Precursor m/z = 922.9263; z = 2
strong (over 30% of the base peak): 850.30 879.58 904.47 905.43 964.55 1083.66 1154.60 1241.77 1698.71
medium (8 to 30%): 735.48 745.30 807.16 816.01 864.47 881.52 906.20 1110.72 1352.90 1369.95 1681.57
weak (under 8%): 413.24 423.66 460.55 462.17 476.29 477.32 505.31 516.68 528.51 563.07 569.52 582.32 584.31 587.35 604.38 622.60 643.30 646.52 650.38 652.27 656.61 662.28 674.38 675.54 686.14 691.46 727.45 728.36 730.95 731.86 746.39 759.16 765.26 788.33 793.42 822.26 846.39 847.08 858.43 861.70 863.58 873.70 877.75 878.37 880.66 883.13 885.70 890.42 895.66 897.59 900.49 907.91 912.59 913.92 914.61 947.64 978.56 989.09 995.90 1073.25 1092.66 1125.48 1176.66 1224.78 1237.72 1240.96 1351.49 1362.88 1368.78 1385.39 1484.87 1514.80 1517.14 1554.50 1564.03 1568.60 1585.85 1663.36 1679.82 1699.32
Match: VDNFQSALNDC(cam)DEAIK(+6) (confidence 99%)
Mods: carbamidomethylation on C11 and a heavy SILAC label on K16; Elemental formula: C70[13C]6H119N21O30S; Theoretical neutral mass: 1843.8354 Da; Mass error: +1.4 ppm; Bond coverage: 7 of 15; Species: Saccharomyces cerevisiae
What each peak is: 1083.66 [y9] | 1154.60 [y10] | 1241.77 [y11] | 1369.95 [y12] | 759.16 [y13++] | 816.01 [y14++] | 873.70 [y15++] | 476.29 [b4] | 604.38 [b5] | 691.46 [b6] | 1224.78 [y11-NH3] | 1352.90 [y12-NH3] | 807.16 [y14-H2O++] | 864.47 [y15-H2O++] | 587.35 [b5-NH3] | 674.38 [b6-NH3] | 745.30 [b7-NH3] | 477.32 [b4 M+1] | 746.39 [b7-NH3 M+1]

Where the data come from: Source organism: Saccharomyces cerevisiae. The study looks for older proteins that are asymmetrically kept by budding yeast mother cells during division. Cells were synchronized in G1 with alpha-factor mating pheromone, then grown through one cycle while newly made proteins were labelled with a stable isotope amino acid. Mother and daughter cells were then separated and analysed in three datasets, each split into fractions. Sample conditions: material: mother cells; treatment: alpha-factor synchronization; time: one cell cycle after G1 release; fraction: fraction 1. Proteolytic enzyme: trypsin. Spectra from LTQ Orbitrap. Low-resolution MS/MS; allow 0.5 m/z on fragment masses.